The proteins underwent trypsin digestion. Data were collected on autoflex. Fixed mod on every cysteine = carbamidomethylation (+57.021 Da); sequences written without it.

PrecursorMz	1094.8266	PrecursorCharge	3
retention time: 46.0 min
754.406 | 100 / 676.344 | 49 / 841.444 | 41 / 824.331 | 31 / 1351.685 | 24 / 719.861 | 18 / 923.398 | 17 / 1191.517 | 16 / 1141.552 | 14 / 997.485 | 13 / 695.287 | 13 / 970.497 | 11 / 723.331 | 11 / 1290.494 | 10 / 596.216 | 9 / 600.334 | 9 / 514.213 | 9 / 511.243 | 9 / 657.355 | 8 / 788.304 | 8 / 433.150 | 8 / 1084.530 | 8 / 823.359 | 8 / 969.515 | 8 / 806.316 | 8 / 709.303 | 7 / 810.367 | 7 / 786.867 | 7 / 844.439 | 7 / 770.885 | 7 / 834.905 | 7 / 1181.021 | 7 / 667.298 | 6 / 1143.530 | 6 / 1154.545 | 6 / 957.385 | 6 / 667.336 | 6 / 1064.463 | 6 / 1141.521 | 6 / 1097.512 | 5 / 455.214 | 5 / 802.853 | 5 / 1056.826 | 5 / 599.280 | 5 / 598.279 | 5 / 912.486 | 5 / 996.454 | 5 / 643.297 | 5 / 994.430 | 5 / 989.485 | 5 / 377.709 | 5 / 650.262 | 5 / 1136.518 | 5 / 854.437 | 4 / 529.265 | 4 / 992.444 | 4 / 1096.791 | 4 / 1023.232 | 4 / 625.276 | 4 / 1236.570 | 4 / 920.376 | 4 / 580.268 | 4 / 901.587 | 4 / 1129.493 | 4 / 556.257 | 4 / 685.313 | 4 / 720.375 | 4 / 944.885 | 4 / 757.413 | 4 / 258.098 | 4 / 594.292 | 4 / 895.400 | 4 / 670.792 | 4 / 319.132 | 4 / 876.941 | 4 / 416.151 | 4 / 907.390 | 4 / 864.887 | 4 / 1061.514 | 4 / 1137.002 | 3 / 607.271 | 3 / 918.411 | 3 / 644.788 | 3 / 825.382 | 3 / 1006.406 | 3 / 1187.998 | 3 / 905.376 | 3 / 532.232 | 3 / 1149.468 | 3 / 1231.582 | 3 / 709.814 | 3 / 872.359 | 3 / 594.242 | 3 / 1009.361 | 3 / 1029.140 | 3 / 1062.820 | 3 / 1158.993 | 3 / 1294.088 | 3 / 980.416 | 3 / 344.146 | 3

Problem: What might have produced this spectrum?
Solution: VDSTEYEVAS[Phospho]QPEVETSPLGDGASPGPEQVK (confidence 99%)

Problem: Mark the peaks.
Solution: y5 (600.334); y6 (657.355); y7 (754.406); y7++ (377.709); y8 (841.444); y9 (912.486); y10 (969.515); y11 (1084.530); y12 (1141.552); y14 (1351.685); y14++ (676.344); y15++ (719.861); y17++ (834.905); y20++ (997.485); y21++ (1061.514); b5 (532.232); b6 (695.287); b7 (824.331); b8 (923.398); b9 (994.430); y14-H2O++ (667.336); y22-NH3++ (1136.518); b5-H2O (514.213); b7-H2O (806.316); b8-H2O (905.376); b11-H3PO4 (1191.517); a8 (895.400); int PEVE (455.214); int PEVET (556.257); int PEVETS (643.297)